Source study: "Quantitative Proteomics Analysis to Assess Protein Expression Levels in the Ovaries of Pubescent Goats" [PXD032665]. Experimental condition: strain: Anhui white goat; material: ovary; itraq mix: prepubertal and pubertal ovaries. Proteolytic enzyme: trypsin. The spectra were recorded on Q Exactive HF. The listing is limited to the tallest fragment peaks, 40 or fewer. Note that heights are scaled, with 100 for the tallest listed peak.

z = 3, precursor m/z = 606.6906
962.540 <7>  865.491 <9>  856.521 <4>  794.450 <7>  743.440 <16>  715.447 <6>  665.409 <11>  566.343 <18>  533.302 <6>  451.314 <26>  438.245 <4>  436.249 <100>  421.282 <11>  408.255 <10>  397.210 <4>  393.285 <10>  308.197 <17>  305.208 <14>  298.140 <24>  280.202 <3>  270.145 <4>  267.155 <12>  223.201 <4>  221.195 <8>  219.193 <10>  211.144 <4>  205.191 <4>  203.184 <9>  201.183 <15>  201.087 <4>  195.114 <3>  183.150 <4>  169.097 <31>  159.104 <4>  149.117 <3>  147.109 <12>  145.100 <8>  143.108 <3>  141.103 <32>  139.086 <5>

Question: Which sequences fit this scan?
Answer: [iTRAQ8plex]-MPPLIPAEVDK[iTRAQ8plex] (prob. 99%)

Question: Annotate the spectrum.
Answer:
int PA: 169.097
int PP: 195.114
int AE: 201.087
int PL: 211.144
int PAE: 298.140
tag ion: 305.208
int PPL: 308.197
a1: 408.255
b1: 436.249
y1: 451.314
b2: 533.302
y2: 566.343
y3: 665.409
a4: 715.447
b4: 743.440
y4: 794.450
b5: 856.521
y5: 865.491
y6: 962.540

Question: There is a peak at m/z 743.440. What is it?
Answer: The annotation at m/z 743.440 is b4, which stands for the first 4 residues (MPPL), charge 1+.

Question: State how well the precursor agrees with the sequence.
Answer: Theoretical m/z = 606.6933, thus error = -4.5 ppm.